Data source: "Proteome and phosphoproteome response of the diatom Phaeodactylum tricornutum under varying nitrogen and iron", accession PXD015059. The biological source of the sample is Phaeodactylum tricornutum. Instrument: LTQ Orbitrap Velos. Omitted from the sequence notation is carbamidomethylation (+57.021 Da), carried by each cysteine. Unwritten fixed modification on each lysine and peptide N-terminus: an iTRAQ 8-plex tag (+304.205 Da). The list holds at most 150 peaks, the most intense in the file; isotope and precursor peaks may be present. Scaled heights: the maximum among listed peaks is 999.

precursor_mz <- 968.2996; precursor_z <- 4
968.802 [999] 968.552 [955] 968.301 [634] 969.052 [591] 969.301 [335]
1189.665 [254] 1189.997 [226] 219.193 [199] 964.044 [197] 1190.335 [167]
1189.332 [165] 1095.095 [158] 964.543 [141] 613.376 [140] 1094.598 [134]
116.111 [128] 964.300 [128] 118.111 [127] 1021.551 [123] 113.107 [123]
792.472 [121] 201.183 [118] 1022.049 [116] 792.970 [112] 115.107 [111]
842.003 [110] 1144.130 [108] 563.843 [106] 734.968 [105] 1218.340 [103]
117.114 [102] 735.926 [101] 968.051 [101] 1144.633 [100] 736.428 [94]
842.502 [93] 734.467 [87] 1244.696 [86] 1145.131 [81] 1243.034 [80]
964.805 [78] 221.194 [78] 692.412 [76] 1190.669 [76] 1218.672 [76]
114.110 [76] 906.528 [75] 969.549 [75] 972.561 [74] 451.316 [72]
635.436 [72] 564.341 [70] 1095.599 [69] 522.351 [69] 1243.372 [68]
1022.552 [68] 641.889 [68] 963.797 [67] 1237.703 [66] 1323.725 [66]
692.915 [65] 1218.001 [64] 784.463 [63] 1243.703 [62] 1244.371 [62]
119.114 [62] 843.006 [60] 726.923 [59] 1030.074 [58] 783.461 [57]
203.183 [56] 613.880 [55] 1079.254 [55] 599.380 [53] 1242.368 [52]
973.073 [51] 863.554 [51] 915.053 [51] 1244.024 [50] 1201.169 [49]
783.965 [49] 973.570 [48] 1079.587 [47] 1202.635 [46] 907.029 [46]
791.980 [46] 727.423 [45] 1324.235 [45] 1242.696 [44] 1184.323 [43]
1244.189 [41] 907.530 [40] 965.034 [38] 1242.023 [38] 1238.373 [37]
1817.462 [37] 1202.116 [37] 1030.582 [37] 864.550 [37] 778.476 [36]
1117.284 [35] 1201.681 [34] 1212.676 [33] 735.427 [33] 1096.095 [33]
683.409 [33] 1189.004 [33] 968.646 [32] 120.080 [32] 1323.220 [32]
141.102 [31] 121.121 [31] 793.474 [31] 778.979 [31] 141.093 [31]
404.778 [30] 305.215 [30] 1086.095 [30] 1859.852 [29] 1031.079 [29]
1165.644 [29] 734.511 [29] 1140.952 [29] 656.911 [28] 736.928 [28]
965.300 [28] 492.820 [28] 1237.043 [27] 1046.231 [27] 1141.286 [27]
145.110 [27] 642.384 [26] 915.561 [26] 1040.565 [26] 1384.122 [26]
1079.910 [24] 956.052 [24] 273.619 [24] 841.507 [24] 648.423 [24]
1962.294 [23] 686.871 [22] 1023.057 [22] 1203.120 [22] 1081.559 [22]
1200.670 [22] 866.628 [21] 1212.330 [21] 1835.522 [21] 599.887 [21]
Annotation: reporter ion = 113.107; reporter ion = 114.110; reporter ion = 115.107; reporter ion = 116.111; reporter ion = 117.114; reporter ion = 118.111; reporter ion = 119.114; reporter ion = 121.121; cleaved tag = 305.215; b2++ = 404.778; y1+ = 451.316; y2+ = 522.351; b5++ = 563.843; b5++ isotope = 564.341; b6++ = 613.376; b6++ isotope = 613.880; y3+ = 635.436; b7++ = 641.889; b7++ isotope = 642.384; y6++ = 648.423; b8-H2O++ = 683.409; b8++ = 692.412; b8++ isotope = 692.915; b9-H2O++ = 726.923; b9-H2O++ isotope = 727.423; y8++ = 734.467; y4+ = 734.511; y8++ isotope = 734.968; b9++ = 735.926; b9++ isotope = 736.428; b9++ 2nd isotope = 736.928; b10-H2O++ = 783.461; b10-H2O++ isotope = 783.965; b10-H2O++ 2nd isotope = 784.463; y9++ = 791.980; b10++ = 792.472; b10++ isotope = 792.970; b10++ 2nd isotope = 793.474; y10++ = 841.507; b11++ = 842.003; b11++ isotope = 842.502; b11++ 2nd isotope = 843.006; y5+ = 863.554; y5+ isotope = 864.550; b12++ = 906.528; b12++ isotope = 907.029; b12++ 2nd isotope = 907.530; y11++ = 915.053; y11++ isotope = 915.561; precursor-H2O++++ = 963.797; b13++ = 964.044; b13++ isotope = 964.543; b13++ 2nd isotope = 965.034; precursor++++ = 968.301; precursor++++ isotope = 968.552; precursor++++ 2nd isotope = 968.802; precursor++++ 3rd isotope = 969.052; y12++ = 972.561; y12++ isotope = 973.073; y12++ 2nd isotope = 973.570; b14++ = 1021.551; b14++ isotope = 1022.049; b14++ 2nd isotope = 1022.552; b14++ 3rd isotope = 1023.057; y13++ = 1030.074; y13++ isotope = 1030.582; y13++ 2nd isotope = 1031.079; b21+++ = 1046.231; b22+++ = 1079.254; b22+++ isotope = 1079.587; b22+++ 2nd isotope = 1079.910; y14++ = 1094.598; y14++ isotope = 1095.095; y14++ 2nd isotope = 1095.599; y14++ 3rd isotope = 1096.095; y15++ = 1144.130; y15++ isotope = 1144.633; y15++ 2nd isotope = 1145.131; y24+++ = 1165.644; y16++ = 1200.670; y16++ isotope = 1201.169; y16++ 2nd isotope = 1201.681; b17++ = 1202.116; b17++ isotope = 1202.635; b17++ 2nd isotope = 1203.120; y17++ = 1244.189; y17++ isotope = 1244.696; y19++ = 1323.220; y19++ isotope = 1323.725; y19++ 2nd isotope = 1324.235
Best hit: AKGFNVGTSLVEDDFVDTAKEVLAK
Estimated confidence: 99%
Close rivals: nothing close
Formula: C146[13C]28H285N41[15N]4O52
Monoisotopic mass: 3869.1861 Da
Mass error: -4.3 ppm
Share of listed intensity explained: 70%
Measured neutral mass: 3869.169 Da
Order taken from the database: G3-N5, T18-A19